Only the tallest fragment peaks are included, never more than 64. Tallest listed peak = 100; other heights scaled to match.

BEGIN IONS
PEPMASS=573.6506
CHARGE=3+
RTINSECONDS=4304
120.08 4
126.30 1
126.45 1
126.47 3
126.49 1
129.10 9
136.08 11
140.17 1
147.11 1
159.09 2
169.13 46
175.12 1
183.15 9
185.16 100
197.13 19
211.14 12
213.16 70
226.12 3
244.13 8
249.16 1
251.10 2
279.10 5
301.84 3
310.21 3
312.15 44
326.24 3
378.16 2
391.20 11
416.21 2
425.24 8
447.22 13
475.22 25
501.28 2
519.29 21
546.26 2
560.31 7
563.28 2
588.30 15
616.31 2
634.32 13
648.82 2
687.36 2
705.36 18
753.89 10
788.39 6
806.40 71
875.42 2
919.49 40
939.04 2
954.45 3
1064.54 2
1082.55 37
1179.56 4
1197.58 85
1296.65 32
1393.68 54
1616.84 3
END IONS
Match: IVLPVDYITADKFD[-18.0106]K
Chance of being right: 90%
Runners-up: nothing close
Modified residues: dehydration on D14; Error: +0.5 ppm; Bond coverage: 13 of 14; Protein: Phosphoglycerate kinase (SMACR_03048, A0A8S8ZW14); Protein's organism: Sordaria macrospora
Ion assignments: {"120.08": "F immonium", "129.10": "y1-H2O", "136.08": "Y immonium", "147.11": "y1", "169.13": "internal PV-CO", "183.15": "internal LP-CO", "185.16": "a2", "197.13": "internal PV", "211.14": "internal LP", "213.16": "b2", "226.12": "y2-H2O", "244.13": "y2", "251.10": "internal DY-CO", "279.10": "internal DY", "310.21": "internal VLP", "312.15": "internal PVD", "326.24": "b3", "378.16": "internal VDY", "391.20": "y3", "416.21": "internal TADK", "425.24": "internal LPVD", "475.22": "internal PVDY", "501.28": "y4-H2O", "519.29": "y4", "588.30": "internal PVDYI", "616.31": "y5-H2O", "634.32": "y5", "648.82": "y11²⁺", "705.36": "y6", "753.89": "y13²⁺", "788.39": "y7-H2O", "806.40": "y7", "919.49": "y8", "1064.54": "y9-H2O", "1082.55": "y9", "1179.56": "y10-H2O", "1197.58": "y10", "1296.65": "y11", "1393.68": "y12"}

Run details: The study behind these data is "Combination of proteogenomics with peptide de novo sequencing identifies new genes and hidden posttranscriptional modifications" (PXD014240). The sample comes from Sordaria macrospora. Conditions of this sample: strain: R19027 (wild type); genotype: wild type; genome: PRJNA391581; material: mycelium; time: 7 days; medium: BMM liquid medium; method: trypsin digestion, pH 8. Protease: trypsin.